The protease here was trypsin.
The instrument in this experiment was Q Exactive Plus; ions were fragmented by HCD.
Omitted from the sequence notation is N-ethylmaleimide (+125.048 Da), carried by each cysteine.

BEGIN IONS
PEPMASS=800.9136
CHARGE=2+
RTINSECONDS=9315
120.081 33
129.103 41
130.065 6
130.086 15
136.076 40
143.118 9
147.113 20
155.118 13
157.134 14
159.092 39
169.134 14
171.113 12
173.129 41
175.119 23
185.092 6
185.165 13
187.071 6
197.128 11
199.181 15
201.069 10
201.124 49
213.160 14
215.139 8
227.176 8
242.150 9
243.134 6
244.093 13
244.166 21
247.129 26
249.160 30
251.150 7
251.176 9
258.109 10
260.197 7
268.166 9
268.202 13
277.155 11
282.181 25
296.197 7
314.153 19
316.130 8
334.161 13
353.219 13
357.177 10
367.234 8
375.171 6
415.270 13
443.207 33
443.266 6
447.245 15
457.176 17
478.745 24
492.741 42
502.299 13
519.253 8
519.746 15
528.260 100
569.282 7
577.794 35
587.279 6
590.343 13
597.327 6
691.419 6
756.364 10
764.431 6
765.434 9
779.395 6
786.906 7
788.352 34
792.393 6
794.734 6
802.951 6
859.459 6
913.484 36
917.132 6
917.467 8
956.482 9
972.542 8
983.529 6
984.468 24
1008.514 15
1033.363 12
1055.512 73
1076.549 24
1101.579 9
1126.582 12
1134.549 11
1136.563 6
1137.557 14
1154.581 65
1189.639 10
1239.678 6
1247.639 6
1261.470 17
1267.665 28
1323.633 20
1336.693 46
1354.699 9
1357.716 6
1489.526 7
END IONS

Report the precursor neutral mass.
The expression (m/z − 1.00728) × 2 evaluates to 1599.813 Da.

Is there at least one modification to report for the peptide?
The answer is no.

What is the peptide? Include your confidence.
{"SRLDDSNPVAVISID": "very high, 99%"}

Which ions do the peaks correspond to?
247.129 = y2+ +ID; 334.161 = y3+ +S; 447.245 = y4+ +I; 587.279 = b5+; 788.352 = b7+ +SN; 443.207 = b8++ +P; 984.468 = b9+ +V; 492.741 = b9++; 1055.512 = b10+ +A; 528.260 = b10++; 1154.581 = b11+ +V; 577.794 = b11++; 1267.665 = b12+ +I; 1354.699 = b13+ +S; 519.253 = b10-H2O++; 519.746 = b10-NH3++; 1136.563 = b11-H2O+; 1137.557 = b11-NH3+; 569.282 = b11-NH3++; 1336.693 = b13-H2O+; 956.482 = a9+; 1126.582 = a11+; 1239.678 = a12+; 792.393 = parent-NH3++; 268.166 = internal PVA; 367.234 = internal PVAV